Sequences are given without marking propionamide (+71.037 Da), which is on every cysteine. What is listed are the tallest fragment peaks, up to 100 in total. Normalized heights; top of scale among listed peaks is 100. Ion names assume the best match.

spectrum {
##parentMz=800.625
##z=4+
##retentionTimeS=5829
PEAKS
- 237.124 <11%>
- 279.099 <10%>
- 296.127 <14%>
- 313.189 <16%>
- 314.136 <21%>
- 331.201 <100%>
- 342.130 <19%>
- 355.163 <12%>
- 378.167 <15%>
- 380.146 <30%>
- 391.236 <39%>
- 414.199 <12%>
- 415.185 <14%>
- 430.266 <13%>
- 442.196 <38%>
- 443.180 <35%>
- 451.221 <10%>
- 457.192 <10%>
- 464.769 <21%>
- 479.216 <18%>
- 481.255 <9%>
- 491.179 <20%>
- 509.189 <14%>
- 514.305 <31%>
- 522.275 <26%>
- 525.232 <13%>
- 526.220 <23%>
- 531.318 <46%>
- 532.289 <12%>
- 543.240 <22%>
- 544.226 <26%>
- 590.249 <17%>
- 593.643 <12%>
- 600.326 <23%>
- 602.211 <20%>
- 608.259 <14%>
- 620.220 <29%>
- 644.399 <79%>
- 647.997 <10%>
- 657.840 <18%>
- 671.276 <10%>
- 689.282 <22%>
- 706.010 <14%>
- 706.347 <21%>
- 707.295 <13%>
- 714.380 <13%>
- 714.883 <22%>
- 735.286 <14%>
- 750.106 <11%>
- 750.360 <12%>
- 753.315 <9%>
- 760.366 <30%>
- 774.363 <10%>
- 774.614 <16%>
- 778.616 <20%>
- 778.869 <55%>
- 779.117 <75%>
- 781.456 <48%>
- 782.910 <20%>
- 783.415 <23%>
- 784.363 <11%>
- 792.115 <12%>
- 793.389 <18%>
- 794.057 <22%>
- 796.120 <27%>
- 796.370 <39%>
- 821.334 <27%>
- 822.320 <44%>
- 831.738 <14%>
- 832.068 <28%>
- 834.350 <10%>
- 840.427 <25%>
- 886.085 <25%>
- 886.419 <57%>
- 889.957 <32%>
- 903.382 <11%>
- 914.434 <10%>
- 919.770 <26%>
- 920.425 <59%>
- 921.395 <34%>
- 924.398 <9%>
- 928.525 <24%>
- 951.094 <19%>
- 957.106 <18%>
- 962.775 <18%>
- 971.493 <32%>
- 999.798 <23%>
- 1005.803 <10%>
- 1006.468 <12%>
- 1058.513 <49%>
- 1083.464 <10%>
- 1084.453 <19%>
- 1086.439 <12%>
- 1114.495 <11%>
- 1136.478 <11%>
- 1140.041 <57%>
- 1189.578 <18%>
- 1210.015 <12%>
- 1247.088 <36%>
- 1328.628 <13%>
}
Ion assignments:
y3+ 331.201
y4+ 430.266
y5+ 531.318
y6+ 644.399
y7+ 781.456
y7++ 391.236
y8+ 928.525
y8++ 464.769
y9++ 514.305
y11++ 600.326
y12++ 657.840
y13++ 714.380
y14++ 782.910
y14+++ 522.275
y15++ 840.427
y16++ 889.957
y16+++ 593.643
y17++ 971.493
y17+++ 647.997
y18++ 1058.513
y18+++ 706.010
y19++ 1140.041
y19+++ 760.366
y20++ 1189.578
y20+++ 793.389
y21++ 1247.088
y21+++ 831.738
y22++ 1328.628
y22+++ 886.085
y23+++ 919.770
y24+++ 962.775
y25+++ 1005.803
y26++++ 778.869
b3+ 314.136
b4+ 443.180
b5+ 544.226
b6+ 707.295
b7+ 822.320
b8+ 921.395
b9+ 1084.453
b19++ 1136.478
b20++ 1210.015
b24+++ 957.106
y3-H2O+ 313.189
b3-H2O+ 296.127
b5-H2O+ 526.220
b6-H2O+ 689.282
b8-H2O+ 903.382
a4+ 415.185
precursor-H2O++++ 796.120
precursor-NH3++++ 796.370
int YD 279.099
int YDV 378.167
int TYD 380.146
int PQ(+0.98)ET 457.192
int TYDV 479.216
int ETYD 509.189
int PQ(+0.98)ETYD 735.286
y18+++ iso1 706.347
y26++++ iso1 779.117
y14++ iso1 783.415
y21+++ iso1 832.068
y22+++ iso1 886.419
Putative peptide: SPQ(+0.98)ETYDVYCYVDHLDGDVFHLTVPSK
Confidence: high
Elemental formula: C144H207N33O48S; Calculated monoisotopic mass: 3198.4492 Da; Explained intensity: 73%; Cleavages seen: 23 of 26; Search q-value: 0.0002; Precursor neutral mass: 3198.471 Da; Order not shown by the fragments: G17-D18, P25-K27

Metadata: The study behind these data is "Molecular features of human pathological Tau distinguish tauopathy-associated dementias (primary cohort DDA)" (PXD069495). Species of origin: Homo sapiens. Recorded for this sample: material: cerebral cortex; clinical group: Alzheimer disease; extract: sarkosyl-insoluble fraction. Protease for the digest: trypsin. Instrument of acquisition: timsTOF Pro.